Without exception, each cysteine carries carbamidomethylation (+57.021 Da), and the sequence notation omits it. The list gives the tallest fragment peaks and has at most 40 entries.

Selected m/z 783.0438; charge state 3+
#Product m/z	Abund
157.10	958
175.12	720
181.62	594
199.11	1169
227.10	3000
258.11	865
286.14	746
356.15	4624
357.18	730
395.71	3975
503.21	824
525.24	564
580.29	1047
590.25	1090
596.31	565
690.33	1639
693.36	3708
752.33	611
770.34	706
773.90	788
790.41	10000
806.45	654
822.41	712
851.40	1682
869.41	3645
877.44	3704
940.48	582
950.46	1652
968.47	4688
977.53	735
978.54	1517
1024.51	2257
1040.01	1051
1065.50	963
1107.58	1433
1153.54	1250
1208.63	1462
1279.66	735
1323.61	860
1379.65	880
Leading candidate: VPYTYSSAVPEEFSPPSYQAK
Match confidence: 0.90
PTMs: none
Theoretical neutral mass: 2346.1056 Da
Share of listed intensity explained: 74%
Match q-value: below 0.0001
Stretches of unproven order: V1-A8, P10-E12, S17-K21
Fragment matches: 199.11 [int PE-CO], 227.10 [int PE], 356.15 [int PEE], 395.71 [y7++], 503.21 [int PEEF], 525.24 [int PYTY], 590.25 [int PEEFS], 596.31 [y5+], 690.33 [y12++], 693.36 [y6+], 790.41 [y7+], 851.40 [b8-H2O+], 869.41 [b8+], 877.44 [y8+], 940.48 [a9+], 950.46 [b9-H2O+], 968.47 [b9+], 1024.51 [y9+], 1323.61 [b12+], 1379.65 [y12+]

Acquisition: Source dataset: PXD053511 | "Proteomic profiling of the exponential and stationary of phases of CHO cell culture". organism=Cricetulus griseus. Conditions of this sample: strain: CHO-K1GS (non-antibody producing); material: cell pellet; medium: CD FortiCHO with 4 mM L-glutamine; treatment: cycloheximide before harvest; dose: 100 µg/ml for 5 min; time: 96 h (exponential phase). enzyme=trypsin. Mass spectrometer: Orbitrap Eclipse. Fragmentation method: HCD.